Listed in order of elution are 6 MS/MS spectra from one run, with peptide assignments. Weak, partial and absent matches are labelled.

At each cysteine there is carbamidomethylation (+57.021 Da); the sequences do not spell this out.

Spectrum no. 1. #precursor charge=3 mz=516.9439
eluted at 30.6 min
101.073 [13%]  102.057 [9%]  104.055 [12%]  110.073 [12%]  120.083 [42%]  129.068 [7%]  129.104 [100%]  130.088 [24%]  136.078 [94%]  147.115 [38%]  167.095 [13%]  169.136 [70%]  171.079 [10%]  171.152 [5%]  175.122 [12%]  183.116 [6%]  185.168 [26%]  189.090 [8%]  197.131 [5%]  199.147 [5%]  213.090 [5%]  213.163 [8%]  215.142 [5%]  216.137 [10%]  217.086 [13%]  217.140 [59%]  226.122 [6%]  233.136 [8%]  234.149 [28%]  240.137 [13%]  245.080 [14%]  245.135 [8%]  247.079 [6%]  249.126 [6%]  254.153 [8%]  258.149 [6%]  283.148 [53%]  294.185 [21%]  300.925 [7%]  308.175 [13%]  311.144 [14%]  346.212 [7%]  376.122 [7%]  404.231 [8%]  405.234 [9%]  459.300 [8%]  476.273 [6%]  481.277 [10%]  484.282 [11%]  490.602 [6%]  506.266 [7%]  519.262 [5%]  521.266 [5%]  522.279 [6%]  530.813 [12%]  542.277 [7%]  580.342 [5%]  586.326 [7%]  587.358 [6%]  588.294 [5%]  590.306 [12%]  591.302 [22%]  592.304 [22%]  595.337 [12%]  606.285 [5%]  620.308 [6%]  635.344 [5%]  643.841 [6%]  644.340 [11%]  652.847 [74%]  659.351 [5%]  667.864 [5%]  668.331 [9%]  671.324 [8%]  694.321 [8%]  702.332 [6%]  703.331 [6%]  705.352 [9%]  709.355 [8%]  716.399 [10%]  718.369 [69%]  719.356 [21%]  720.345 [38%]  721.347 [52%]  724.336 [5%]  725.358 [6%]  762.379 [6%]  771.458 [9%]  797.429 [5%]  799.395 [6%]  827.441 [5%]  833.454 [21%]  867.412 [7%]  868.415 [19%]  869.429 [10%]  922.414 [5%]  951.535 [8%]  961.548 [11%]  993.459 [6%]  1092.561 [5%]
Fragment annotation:
m/z 147.115: y1 +K
m/z 234.149: y2 +S
m/z 705.352: y6
m/z 833.454: y7 +K
m/z 961.548: y8 +K
m/z 481.277: y8^2
m/z 530.813: y9^2 +V
m/z 595.337: y10^2 +E
m/z 652.847: y11^2 +D
m/z 718.369: y12^2 +M
m/z 245.135: b2 +LM
m/z 129.104: y1-H2O
m/z 130.088: y1-NH3
m/z 216.137: y2-H2O
m/z 586.326: y10-H2O^2
m/z 643.841: y11-H2O^2
m/z 644.340: y11-NH3^2
m/z 827.441: b7-NH3
m/z 217.140: a2
m/z 376.122: MDE internal
m/z 102.057: immonium E
m/z 104.055: immonium M
Ranking:
- LMDEVKKDENISK (prob. 99%)
Modified residues: none
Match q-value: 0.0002
Source protein: Cyclic-di-AMP phosphodiesterase (CKN69_02550, A0A7Z8G5G7)
Protein positions: 397-409
Taxon: Carnobacterium divergens

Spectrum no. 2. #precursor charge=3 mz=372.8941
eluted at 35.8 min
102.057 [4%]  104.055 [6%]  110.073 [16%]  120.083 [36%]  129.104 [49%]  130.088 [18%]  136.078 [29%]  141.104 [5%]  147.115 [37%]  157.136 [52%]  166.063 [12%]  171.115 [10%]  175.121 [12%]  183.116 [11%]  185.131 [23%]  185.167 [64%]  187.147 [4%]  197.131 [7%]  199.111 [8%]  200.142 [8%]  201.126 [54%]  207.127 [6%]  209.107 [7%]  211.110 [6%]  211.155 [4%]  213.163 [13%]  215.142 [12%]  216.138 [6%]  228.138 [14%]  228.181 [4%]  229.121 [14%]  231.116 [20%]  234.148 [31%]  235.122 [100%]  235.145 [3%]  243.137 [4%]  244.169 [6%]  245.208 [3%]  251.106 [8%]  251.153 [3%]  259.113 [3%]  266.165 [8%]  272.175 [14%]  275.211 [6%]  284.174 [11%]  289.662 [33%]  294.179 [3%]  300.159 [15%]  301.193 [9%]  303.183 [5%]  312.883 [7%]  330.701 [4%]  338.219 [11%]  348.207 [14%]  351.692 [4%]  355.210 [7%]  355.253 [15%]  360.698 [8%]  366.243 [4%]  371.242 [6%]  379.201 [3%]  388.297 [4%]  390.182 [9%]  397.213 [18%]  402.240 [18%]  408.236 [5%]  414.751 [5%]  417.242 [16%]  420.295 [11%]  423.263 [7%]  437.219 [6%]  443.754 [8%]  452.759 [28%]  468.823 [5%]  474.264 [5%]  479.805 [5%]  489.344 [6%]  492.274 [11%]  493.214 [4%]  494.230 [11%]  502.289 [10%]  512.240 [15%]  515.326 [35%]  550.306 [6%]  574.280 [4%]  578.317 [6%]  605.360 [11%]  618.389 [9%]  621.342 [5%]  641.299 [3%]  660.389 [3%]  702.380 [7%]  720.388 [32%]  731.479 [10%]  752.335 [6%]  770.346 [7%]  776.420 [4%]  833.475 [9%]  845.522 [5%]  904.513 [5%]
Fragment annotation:
m/z 147.115: y1 +K
m/z 284.174: y2 +H
m/z 355.210: y3 +A
m/z 492.274: y4 +H
m/z 605.360: y5 +L
m/z 303.183: y5^2
m/z 720.388: y6 +D
m/z 360.698: y6^2
m/z 833.475: y7 +L
m/z 417.242: y7^2
m/z 904.513: y8 +A
m/z 452.759: y8^2
m/z 213.163: b2 +VI
m/z 129.104: y1-H2O
m/z 130.088: y1-NH3
m/z 266.165: y2-H2O
m/z 474.264: y4-H2O
m/z 702.380: y6-H2O
m/z 351.692: y6-H2O^2
m/z 408.236: y7-H2O^2
m/z 443.754: y8-H2O^2
m/z 185.167: a2
m/z 300.159: ALD internal
m/z 437.219: DLHA internal
m/z 110.073: immonium H
Ranking:
- VIALDLHAHK (prob. 99%)
Modified residues: none
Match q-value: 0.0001

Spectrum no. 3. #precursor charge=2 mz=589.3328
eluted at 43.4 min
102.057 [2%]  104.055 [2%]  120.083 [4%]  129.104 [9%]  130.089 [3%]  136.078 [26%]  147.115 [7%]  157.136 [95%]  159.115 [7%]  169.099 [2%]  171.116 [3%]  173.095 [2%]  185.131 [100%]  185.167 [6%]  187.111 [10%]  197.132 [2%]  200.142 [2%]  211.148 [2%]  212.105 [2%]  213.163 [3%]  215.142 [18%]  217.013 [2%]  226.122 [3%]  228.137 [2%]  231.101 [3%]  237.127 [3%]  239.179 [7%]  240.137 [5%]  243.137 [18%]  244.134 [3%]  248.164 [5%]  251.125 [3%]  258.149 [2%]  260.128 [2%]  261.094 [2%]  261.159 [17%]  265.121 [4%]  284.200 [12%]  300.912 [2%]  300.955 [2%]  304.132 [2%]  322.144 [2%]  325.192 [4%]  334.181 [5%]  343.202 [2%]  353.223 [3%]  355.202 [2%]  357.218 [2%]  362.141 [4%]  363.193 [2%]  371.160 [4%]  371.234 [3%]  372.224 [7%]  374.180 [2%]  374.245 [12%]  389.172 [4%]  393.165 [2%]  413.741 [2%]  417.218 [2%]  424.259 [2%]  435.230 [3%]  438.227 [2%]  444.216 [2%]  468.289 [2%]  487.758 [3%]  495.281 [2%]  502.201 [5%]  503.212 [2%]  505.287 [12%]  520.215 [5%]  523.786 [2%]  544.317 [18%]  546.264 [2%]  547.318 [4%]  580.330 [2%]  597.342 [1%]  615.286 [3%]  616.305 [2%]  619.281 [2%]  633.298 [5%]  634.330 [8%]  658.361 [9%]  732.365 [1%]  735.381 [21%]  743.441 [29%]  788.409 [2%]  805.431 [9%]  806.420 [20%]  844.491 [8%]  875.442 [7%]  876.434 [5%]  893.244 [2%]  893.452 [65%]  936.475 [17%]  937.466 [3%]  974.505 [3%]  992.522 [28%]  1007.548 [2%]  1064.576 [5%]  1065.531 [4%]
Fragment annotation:
m/z 147.115: y1 +K
m/z 547.318: y5
m/z 743.441: y7 +PV
m/z 372.224: y7^2
m/z 844.491: y8 +T
m/z 1007.548: y9 +Y
m/z 1064.576: y10 +G
m/z 171.116: b2 +LG
m/z 334.181: b3 +Y
m/z 435.230: b4 +T
m/z 129.104: y1-H2O
m/z 130.089: y1-NH3
m/z 258.149: y2-H2O
m/z 371.234: y3-H2O
m/z 413.741: y8-H2O^2
m/z 495.281: y9-H2O^2
m/z 523.786: y10-H2O^2
m/z 417.218: b4-H2O
m/z 580.330: parent-H2O^2
m/z 102.057: immonium E
m/z 136.078: immonium Y
Ranking:
- LGYTPVSALEK (prob. 90%)
Modified residues: none
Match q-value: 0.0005
Apparently also in the isolation window: ALVSATEMLNK, 2+, precursor 588.83. Ions: b2 185.131, y2 261.159, b3 284.200, y3 374.245, y4 505.287, y5 634.330, y6 735.381, y7 806.420, y8 893.452, y9 992.522

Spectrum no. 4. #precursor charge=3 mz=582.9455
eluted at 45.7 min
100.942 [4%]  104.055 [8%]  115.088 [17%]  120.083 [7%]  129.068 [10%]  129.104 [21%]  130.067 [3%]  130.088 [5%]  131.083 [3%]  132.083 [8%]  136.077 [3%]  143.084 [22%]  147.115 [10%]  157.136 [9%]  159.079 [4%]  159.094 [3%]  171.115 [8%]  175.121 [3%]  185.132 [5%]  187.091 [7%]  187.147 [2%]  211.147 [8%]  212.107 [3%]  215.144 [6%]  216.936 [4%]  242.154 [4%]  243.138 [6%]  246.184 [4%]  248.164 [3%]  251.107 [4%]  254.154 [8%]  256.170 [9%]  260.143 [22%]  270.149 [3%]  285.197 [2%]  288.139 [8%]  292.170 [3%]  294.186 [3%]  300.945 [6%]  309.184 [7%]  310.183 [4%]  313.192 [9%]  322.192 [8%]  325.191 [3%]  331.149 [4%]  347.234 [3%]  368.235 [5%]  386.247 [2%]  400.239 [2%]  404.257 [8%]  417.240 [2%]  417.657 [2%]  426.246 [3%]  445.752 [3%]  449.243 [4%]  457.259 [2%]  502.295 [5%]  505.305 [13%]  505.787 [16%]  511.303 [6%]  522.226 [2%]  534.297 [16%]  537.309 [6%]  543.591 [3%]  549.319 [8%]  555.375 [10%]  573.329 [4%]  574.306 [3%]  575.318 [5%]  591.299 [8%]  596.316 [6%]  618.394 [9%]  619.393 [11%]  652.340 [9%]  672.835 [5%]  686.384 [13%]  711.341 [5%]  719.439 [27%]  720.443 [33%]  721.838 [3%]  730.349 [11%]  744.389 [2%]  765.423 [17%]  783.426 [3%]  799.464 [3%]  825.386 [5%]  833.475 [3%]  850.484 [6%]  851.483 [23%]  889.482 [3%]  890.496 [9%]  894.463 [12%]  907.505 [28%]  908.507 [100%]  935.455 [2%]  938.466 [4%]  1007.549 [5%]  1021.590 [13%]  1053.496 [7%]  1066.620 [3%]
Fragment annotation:
m/z 147.115: y1 +K
m/z 248.164: y2 +T
m/z 449.243: y4 +SN
m/z 596.316: y5 +F
m/z 711.341: y6 +D
m/z 825.386: y7 +N
m/z 938.466: y8 +L
m/z 1053.496: y9 +D
m/z 591.299: y10^2 +K
m/z 672.835: y11^2 +Y
m/z 730.349: y12^2 +D
m/z 288.139: b2 +TW
m/z 129.104: y1-H2O
m/z 130.088: y1-NH3
m/z 721.838: y12-NH3^2
m/z 260.143: a2
m/z 120.083: immonium F
m/z 136.077: immonium Y
m/z 159.094: immonium W
Ranking:
- TWDYKDLNDFSNTK (prob. 90%)
Modified residues: none
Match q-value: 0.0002
Source protein: Site-specific integrase (CKN69_00785, A0A5F0MQS0)
Protein positions: 228-241
Taxon: Carnobacterium divergens
Apparently also in the isolation window: AAIGMTLTGTVK, 2+, precursor 581.84. Ions: b2 143.084, y2 246.184, b3 256.170, b4 313.192, y3 347.234, y4 404.257, y5 505.305, y6 618.394, y7 719.439, y8 850.484, y9 907.505

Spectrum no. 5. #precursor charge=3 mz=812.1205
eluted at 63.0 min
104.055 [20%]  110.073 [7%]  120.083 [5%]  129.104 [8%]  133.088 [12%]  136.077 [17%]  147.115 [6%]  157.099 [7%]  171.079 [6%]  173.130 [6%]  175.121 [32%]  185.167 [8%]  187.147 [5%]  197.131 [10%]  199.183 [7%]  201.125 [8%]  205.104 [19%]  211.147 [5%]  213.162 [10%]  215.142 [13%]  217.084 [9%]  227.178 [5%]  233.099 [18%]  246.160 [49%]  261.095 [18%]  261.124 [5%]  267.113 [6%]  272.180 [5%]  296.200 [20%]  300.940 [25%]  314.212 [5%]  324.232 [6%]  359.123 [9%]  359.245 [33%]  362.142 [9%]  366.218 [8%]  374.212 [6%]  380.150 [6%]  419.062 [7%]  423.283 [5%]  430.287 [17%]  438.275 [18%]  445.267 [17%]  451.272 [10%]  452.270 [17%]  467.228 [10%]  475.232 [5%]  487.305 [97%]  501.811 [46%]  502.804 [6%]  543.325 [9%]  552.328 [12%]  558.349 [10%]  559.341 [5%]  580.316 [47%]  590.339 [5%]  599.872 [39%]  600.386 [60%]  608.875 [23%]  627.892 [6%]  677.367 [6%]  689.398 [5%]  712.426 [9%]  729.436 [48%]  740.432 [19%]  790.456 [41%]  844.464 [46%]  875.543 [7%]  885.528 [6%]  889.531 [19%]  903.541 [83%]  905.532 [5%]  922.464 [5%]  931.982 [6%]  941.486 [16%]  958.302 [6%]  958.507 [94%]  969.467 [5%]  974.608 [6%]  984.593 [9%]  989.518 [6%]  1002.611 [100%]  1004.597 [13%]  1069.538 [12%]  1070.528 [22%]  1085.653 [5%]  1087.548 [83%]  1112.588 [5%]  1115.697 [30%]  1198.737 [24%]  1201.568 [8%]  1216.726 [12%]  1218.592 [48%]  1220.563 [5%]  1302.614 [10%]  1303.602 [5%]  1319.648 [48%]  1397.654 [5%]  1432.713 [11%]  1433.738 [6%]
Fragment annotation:
m/z 175.121: y1 +R
m/z 246.160: y2 +A
m/z 359.245: y3 +I
m/z 430.287: y4 +A
m/z 487.305: y5 +G
m/z 600.386: y6 +L
m/z 729.436: y7 +E
m/z 844.464: y8 +D
m/z 958.507: y9 +N
m/z 1087.548: y10 +E
m/z 1218.592: y11 +M
m/z 1319.648: y12 +T
m/z 1432.713: y13 +L
m/z 201.125: b2 +LS
m/z 314.212: b3 +L
m/z 451.272: b4 +H
m/z 580.316: b5 +E
m/z 677.367: b6 +P
m/z 790.456: b7 +L
m/z 903.541: b8 +L
m/z 452.270: b8^2
m/z 1002.611: b9 +V
m/z 501.811: b9^2
m/z 1115.697: b10 +L
m/z 558.349: b10^2
m/z 608.875: b11^2 +T
m/z 941.486: y9-NH3
m/z 1069.538: y10-H2O
m/z 1070.528: y10-NH3
m/z 1201.568: y11-NH3
m/z 1302.614: y12-NH3
m/z 296.200: b3-H2O
m/z 885.528: b8-H2O
m/z 984.593: b9-H2O
m/z 1198.737: b11-H2O
m/z 599.872: b11-H2O^2
m/z 173.130: a2
m/z 875.543: a8
m/z 185.167: LV-CO internal
m/z 187.147: LT-CO internal
m/z 197.131: LT-H2O internal
m/z 199.183: LL-CO internal
m/z 205.104: TM-CO internal
m/z 211.147: PL internal
m/z 213.162: LV internal
m/z 215.142: LT internal
m/z 227.178: LL internal
m/z 233.099: TM internal
m/z 261.095: ME internal
m/z 267.113: HE internal
m/z 324.232: PLL internal
m/z 359.123: END internal
m/z 362.142: TME internal
m/z 467.228: SLHE internal
m/z 104.055: immonium M
m/z 110.073: immonium H
Ranking:
- LSLHEPLLVLTMENDELGAIAR (prob. 99%)
Modified residues: none
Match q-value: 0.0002

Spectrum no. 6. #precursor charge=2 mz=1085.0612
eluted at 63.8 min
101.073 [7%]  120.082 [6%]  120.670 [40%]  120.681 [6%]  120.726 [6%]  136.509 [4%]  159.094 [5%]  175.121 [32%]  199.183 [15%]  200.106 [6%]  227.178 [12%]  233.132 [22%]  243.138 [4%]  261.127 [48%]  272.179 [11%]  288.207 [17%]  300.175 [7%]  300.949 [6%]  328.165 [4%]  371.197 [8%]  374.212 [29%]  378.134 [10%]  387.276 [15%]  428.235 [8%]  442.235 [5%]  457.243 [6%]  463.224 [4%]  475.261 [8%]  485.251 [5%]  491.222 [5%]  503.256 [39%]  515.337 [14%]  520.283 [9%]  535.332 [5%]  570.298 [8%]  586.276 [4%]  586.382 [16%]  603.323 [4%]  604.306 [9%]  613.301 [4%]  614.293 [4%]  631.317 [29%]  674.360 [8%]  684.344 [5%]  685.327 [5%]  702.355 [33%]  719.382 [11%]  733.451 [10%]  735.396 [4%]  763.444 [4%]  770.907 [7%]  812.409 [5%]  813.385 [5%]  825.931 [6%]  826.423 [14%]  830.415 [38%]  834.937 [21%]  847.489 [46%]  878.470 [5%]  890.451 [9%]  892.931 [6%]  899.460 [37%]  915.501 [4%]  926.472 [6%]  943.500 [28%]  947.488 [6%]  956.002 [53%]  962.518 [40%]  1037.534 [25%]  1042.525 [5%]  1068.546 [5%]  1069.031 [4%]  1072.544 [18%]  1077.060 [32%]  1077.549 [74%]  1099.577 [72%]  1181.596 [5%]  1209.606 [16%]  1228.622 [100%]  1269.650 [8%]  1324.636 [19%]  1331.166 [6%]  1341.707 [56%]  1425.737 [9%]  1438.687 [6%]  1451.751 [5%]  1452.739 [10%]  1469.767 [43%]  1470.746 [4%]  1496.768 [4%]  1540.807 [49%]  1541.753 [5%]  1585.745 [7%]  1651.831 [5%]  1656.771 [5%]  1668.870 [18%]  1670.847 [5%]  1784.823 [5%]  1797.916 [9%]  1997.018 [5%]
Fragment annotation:
m/z 535.332: y4
m/z 763.444: y6 +LD
m/z 878.470: y7 +D
m/z 1269.650: y10 +DYL
m/z 1425.737: y12 +GV
m/z 1496.768: y13 +A
m/z 1670.847: y15 +SS
m/z 300.175: b2 +WL
m/z 428.235: b3 +Q
m/z 926.472: y17-H2O^2
m/z 272.179: a2
m/z 101.073: immonium Q
m/z 120.082: immonium F
m/z 159.094: immonium W
Ranking:
- WLQASSAGVDYLDLDLFQK (prob. 60%)
- WIQASSAGVDYLDLDLFQK (prob. 30%)
I/L variants: identical fragment masses.

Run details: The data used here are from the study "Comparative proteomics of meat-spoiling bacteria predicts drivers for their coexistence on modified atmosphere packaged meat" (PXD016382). The sample: material: bacterial cells; medium: meat simulation medium; time: exponential growth phase. The digest was prepared with trypsin. MS/MS on Q Exactive HF-X, fragmentation by HCD.